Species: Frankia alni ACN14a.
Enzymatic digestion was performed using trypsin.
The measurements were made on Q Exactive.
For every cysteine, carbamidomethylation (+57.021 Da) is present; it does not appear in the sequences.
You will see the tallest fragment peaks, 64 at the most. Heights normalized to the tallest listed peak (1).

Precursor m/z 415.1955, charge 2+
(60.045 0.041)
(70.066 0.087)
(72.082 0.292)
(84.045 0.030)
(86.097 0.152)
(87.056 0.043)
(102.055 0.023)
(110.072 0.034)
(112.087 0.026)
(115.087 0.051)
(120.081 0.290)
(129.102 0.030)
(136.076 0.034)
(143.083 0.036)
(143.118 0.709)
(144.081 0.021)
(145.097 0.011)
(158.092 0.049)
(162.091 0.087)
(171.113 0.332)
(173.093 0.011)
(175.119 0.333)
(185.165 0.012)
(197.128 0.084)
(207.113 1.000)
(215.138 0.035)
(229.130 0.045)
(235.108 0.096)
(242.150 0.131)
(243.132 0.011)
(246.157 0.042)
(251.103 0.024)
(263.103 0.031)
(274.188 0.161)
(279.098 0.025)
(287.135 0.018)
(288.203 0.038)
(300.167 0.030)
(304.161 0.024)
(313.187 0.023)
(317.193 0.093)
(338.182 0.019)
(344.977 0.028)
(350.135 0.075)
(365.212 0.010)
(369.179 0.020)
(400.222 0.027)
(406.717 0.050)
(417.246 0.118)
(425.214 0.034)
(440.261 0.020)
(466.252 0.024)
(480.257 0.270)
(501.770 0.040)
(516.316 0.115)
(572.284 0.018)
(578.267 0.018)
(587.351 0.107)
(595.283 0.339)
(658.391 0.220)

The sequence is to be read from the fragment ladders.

In neutral form, the 2+ precursor at m/z 415.1955 has a mass of 828.376 Da.

Series: y; read from: C-terminus; start: water plus a proton (19.018):
y1 175.119: +156.101 = R
y2 246.157: +71.038 = A
y3 317.193: +71.036 = A
y4 480.257: +163.064 = Y
y5 595.283: +115.026 = D
Intact peptide (MH+) less the final y ion: 234.10 = possibly A + Y, or F + S, or H + P

b series, read from the N-terminus, beginning at a proton (1.007):
b2 235.108: +234.101 = possibly A + Y, or F + S, or H + P
b3 350.135: +115.027 = D

Sequence with mass gaps: {234.101}DYAAR.

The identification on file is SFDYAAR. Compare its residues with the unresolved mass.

SF accounts for the 234.101 gap (calc. 234.100).
The whole peptide comes to 828.377 Da, against 828.376 measured.

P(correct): 99%
Annotation: [(175.119, "y1"), (246.157, "y2"), (317.193, "y3"), (480.257, "y4"), (595.283, "y5"), (235.108, "b2"), (350.135, "b3"), (158.092, "y1-NH3"), (229.130, "y2-NH3"), (300.167, "y3-NH3"), (60.045, "a1"), (207.113, "a2"), (115.087, "int(AA-CO)"), (143.083, "int(AA)"), (251.103, "int(DY-CO)"), (263.103, "int(FD)"), (279.098, "int(DY)"), (112.087, "R-NH3 immonium"), (120.081, "F immonium"), (136.076, "Y immonium")]
Probable co-eluting peptide: AVAAVIER, charge 2, m/z 414.75; its peaks: b2 171.113, b3 242.150, y2 304.161, b4 313.187, y3 417.246, y4 516.316, y5 587.351, y6 658.391